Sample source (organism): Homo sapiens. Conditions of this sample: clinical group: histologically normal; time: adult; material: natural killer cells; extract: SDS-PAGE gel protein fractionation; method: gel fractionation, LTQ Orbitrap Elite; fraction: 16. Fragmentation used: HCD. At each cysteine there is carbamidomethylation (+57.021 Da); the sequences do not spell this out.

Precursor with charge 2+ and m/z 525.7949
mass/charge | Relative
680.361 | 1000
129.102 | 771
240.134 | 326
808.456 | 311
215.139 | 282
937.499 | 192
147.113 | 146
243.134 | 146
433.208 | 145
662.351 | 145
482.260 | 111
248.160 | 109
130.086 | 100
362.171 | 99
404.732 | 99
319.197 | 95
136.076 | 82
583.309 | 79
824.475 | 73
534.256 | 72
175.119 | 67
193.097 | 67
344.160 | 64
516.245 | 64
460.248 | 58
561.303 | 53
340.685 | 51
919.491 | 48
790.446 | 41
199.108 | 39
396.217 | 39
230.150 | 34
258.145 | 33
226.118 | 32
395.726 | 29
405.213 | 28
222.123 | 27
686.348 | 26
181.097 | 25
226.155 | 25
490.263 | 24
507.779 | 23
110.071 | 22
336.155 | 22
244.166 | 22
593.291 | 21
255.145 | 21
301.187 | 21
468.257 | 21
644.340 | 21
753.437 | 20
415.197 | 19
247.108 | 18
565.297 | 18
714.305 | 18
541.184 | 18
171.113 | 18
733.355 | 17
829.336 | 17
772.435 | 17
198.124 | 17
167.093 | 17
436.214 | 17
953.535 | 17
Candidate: IEKPTYATK - very high
Molecular formula: C48H79N11O15 | Backbone bonds with an ion: 8 of 8 | Organism: Homo sapiens | Stretches of unproven order: none
Ion assignments: y1-H2O (129.102), y1-NH3 (130.086), Y immonium (136.076), y1 (147.113), internal-PT-CO (171.113), internal-PT-H2O (181.097), internal-PT (199.108), a2 (215.139), internal-KP (226.155), y2-H2O (230.150), internal-EK-H2O (240.134), b2 (243.134), y2 (248.160), internal-EK (258.145), y3-H2O (301.187), y3 (319.197), internal-TYA (336.155), y6²⁺ (340.685), internal-PTY-H2O (344.160), internal-PTY (362.171), y7-H2O²⁺ (395.726), y7-NH3²⁺ (396.217), y7²⁺ (404.732), internal-PTYA (433.208), y8-H2O²⁺ (460.248), y4 (482.260), internal-KPTY (490.263), internal-PTYAT (534.256), y5-H2O (565.297), y5 (583.309), y6-H2O (662.351), y6 (680.361), y7-H2O (790.446), y7 (808.456), y8-H2O (919.491), y8 (937.499)